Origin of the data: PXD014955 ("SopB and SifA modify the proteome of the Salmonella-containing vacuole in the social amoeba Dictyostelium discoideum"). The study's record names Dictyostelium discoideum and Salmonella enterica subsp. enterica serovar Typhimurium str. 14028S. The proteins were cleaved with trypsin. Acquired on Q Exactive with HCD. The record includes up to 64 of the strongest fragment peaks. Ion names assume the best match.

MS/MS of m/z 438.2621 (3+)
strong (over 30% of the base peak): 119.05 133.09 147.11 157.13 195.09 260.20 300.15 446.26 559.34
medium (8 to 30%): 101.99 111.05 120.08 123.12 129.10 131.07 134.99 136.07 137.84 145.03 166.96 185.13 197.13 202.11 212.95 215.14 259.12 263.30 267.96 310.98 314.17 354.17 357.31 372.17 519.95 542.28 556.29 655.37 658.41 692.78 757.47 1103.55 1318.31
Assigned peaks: 147.11 y1, 260.20 y2, 446.26 y4, 559.34 y5, 658.41 y6, 757.47 y7, 185.13 b2, 314.17 b3, 556.29 b5, 655.37 b6, 129.10 y1-H2O, 157.13 a2, 300.15 internal IGE, 372.17 internal ELE
Top candidate: ALELEVVIGEIK
Reliability: 0.99
Modifications: none
Chemical formula: C60H105N13O19
Theoretical neutral mass: 1311.7650 Da
Precursor mass error: -0.4 ppm
Intensity explained: 46%
Cleavages seen: 8 of 11
Precursor neutral mass: 1311.764 Da